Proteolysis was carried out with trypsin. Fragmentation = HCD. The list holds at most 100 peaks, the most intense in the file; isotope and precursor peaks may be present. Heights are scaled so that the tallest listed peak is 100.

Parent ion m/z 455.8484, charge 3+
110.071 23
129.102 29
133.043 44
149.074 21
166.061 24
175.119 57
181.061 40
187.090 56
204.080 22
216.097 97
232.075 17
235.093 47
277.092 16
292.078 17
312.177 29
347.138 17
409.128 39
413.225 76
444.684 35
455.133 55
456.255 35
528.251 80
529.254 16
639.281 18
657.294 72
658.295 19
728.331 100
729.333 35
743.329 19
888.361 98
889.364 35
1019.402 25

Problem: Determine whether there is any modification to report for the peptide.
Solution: Yes: carbamidomethylation on C5.

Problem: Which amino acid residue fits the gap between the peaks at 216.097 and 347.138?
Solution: A difference of 131.041 is observed; it matches methionine (M), residue mass 131.040.

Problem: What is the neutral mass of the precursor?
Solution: It comes to 1364.523 Da, via (m/z − 1.00728) × 3.

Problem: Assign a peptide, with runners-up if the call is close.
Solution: SQMMC(cam)AEDTHR
Certainty: 0.99
Also possible: none close

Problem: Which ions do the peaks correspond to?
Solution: y(6) 728.33, y(7) 888.36, b(2) 216.10, y(4) 528.25, y(3) 413.23, y(5) 657.29, y(1) 175.12, imm. C(cam) 133.04, y(6)+i 729.33, y(7)(2+) 444.68, y(7)+i 889.36, y(2) 312.18, y(8) 1019.40, imm. H 110.07, C(cam)A-CO internal 204.08, y(5)+i 658.30, y(5)-H2O 639.28, MC(cam) internal 292.08, b(3) 347.14, C(cam)A internal 232.08, y(4)+i 529.25

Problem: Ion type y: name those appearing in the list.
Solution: y1, y2, y3, y4, y5, y6, y7 and y8.